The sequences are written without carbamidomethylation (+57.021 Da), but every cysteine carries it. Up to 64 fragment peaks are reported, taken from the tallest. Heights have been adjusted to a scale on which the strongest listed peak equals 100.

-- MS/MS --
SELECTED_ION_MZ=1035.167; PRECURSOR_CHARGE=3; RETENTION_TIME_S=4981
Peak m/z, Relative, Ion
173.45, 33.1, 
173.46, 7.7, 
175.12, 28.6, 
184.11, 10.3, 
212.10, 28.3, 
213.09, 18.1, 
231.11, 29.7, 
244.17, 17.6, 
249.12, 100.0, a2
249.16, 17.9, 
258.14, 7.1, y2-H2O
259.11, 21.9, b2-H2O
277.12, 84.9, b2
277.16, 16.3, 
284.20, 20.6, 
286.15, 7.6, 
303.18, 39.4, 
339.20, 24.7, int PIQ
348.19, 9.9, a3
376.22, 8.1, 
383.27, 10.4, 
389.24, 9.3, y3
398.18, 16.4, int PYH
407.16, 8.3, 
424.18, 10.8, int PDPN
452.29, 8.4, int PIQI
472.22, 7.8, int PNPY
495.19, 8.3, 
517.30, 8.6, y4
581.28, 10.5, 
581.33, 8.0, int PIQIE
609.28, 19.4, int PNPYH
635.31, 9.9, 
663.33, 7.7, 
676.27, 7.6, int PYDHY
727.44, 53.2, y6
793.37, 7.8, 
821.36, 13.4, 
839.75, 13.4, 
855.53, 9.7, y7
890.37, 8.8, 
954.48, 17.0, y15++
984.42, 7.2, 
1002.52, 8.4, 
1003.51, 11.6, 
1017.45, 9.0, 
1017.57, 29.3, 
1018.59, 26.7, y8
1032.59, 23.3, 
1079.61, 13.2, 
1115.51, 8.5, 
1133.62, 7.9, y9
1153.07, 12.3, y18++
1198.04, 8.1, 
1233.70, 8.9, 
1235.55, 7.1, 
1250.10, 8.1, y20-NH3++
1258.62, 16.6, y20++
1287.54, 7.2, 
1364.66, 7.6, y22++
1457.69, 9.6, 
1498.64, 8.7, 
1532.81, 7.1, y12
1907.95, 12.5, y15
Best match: EFVPDPNPYHPYDHYVDYKPIQIEK - very strong
Backbone bonds with an ion: 12 of 24
Protein: N-acetylmuramoyl-L-alanine amidase (amiD, D5RC64)
Taxon: Fusobacterium nucleatum
Precursor neutral mass: 3102.479 Da

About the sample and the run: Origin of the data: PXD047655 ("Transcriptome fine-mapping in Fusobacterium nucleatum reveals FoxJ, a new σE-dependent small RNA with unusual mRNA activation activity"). The sample material stems from Fusobacterium nucleatum subsp. nucleatum ATCC 23726. Sample conditions: strain: ATCC 23726; material: cells; genome: NZ_CP028109.1. Proteins were proteolysed with trypsin. Fragmentation: HCD; instrument: Orbitrap Fusion.